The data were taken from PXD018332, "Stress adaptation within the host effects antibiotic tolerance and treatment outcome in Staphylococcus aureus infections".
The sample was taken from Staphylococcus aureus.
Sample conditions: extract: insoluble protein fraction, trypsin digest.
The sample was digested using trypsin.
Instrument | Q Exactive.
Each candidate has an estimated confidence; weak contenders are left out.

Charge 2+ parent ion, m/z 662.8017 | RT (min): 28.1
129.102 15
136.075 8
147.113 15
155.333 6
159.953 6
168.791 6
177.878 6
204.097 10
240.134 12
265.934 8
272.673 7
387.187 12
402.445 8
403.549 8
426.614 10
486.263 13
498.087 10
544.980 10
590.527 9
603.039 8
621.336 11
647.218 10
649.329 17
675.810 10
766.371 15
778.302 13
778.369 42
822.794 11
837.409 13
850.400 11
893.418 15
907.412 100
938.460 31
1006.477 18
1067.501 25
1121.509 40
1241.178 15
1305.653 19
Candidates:
1. RIESYEEVDNA (99%)
Modified residues: none | Mass error: -4.1 ppm | Share of listed intensity explained: 43% | Backbone bonds with an ion: 6 of 10 | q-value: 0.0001 | Protein: Spermidine/putrescine import ATP-binding protein PotA (potA, Q99V03) | Taxon: Staphylococcus aureus | Precursor neutral mass: 1323.589 Da
Assignments:
- y(2) +NA, 204.097
- b(4), 486.263
- b(5) +Y, 649.329
- b(6) +E, 778.369
- b(7) +E, 907.412
- b(8) +V, 1006.477
- b(9) +D, 1121.509
- a(5), 621.336
- Y immonium, 136.075